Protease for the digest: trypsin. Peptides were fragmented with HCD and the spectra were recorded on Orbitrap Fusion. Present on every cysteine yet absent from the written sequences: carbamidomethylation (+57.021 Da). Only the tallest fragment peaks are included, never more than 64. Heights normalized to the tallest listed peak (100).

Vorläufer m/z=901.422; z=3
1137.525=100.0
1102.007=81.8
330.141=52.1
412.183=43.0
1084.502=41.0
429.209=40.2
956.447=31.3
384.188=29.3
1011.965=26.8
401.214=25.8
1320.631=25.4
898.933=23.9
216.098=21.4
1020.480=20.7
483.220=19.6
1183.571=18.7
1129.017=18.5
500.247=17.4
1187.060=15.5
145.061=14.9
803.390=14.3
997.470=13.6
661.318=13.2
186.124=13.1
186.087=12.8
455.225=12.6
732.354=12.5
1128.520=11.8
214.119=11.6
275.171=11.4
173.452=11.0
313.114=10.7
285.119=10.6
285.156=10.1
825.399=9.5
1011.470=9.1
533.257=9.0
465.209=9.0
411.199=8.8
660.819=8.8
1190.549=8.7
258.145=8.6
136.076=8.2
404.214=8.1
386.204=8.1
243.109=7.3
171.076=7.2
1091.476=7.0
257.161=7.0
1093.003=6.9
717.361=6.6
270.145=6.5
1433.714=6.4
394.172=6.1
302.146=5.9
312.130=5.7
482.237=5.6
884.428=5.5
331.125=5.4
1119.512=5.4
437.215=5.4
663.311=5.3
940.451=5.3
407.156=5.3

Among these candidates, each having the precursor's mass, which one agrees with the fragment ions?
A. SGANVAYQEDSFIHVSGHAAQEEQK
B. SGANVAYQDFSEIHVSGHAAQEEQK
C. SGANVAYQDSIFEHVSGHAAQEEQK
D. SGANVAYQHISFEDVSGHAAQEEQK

B, i.e. SGANVAYQDFSEIHVSGHAAQEEQK. Matched b and y fragment ions: 25 for A, 27 for B, 24 for C and 21 for D.

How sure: confident
Ions assigned: immonium Y 136.076, b2 145.061, int AN 186.087, int NV-28 186.124, int NV 214.119, b3 216.098, int GAN 243.109, y2-18 257.161, y2-17 258.145, y2 275.171, int ANV 285.156, a4 302.146, b4-18 312.130, b4-17 313.114, b4 330.141, y3-18 386.204, a5 401.214, y3 404.214, int YQD 407.156, b5-18 411.199, b5-17 412.183, b5 429.209, b6-18 482.237, b6-17 483.220, b6 500.247, y4 533.257, y12(2+) 660.819, y5 661.318, b7 663.311, y13(2+) 717.361, y6 732.354, y7 803.390, y15(2+) 825.399, y16(2+) 898.933, y8 940.451, y17(2+) 956.447, y9 997.470, y18-18(2+) 1011.470, y18-17(2+) 1011.965, y18(2+) 1020.480, y10 1084.502, y19-18(2+) 1093.003, y19(2+) 1102.007, y20-18(2+) 1128.520, y20-17(2+) 1129.017, y20(2+) 1137.525, y11 1183.571, y21(2+) 1187.060, y12 1320.631, y13 1433.714